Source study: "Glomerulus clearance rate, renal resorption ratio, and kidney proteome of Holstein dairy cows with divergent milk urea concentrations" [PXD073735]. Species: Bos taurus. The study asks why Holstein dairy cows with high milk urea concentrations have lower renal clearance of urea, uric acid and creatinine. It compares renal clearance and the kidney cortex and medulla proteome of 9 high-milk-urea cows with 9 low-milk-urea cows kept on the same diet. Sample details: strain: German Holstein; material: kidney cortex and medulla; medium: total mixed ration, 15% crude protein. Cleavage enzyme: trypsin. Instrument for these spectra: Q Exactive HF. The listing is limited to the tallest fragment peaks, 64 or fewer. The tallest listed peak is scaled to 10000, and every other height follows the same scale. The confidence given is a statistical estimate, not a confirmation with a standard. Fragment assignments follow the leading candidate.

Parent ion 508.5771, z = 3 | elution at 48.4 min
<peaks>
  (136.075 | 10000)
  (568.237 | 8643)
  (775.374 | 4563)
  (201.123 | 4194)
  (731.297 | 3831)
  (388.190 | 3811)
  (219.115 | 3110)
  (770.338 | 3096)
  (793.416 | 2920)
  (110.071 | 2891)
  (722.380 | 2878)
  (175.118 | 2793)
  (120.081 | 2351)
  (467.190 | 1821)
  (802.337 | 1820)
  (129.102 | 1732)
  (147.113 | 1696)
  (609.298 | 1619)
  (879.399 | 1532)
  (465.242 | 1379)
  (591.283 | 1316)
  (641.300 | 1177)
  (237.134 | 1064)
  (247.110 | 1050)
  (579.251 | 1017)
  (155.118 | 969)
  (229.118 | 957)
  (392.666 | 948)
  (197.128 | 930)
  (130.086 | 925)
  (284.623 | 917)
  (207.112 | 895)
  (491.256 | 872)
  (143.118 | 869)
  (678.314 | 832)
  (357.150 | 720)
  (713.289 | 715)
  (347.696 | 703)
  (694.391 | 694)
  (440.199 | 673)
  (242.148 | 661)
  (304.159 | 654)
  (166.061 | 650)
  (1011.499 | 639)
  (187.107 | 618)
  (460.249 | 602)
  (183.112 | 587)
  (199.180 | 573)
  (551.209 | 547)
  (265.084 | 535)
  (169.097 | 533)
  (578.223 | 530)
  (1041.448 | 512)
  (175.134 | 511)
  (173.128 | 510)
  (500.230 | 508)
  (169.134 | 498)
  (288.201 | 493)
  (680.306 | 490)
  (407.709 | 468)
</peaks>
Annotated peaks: 136.075 [Imm-Y], 568.237 [y4], 201.123 [a2], 731.297 [y5], 793.416 [b8], 110.071 [Imm-H], 722.380 [b7], 175.118 [y1], 467.190 [y3], 802.337 [y6], 609.298 [b6], 465.242 [b4], 591.283 [b6-H2O], 237.134 [VH internal], 229.118 [b2], 392.666 [y6-H2O++], 284.623 [y4++], 357.150 [y5-H2O++], 713.289 [y5-H2O], 694.391 [a7], 242.148 [GLA internal], 304.159 [y2], 551.209 [y4-NH3], 265.084 [TM(diox) internal]
Matches:
1. DIVHSGLAYTM(diox)ER (fairly confident)
Molecular formula: C64H102N18O23S | Monoisotopic mass: 1522.7086 Da | Cleavages seen: 9 of 12 | Protein: Glutamate dehydrogenase 1, mitochondrial (GLUD1, P00366) | Taxon: Bos taurus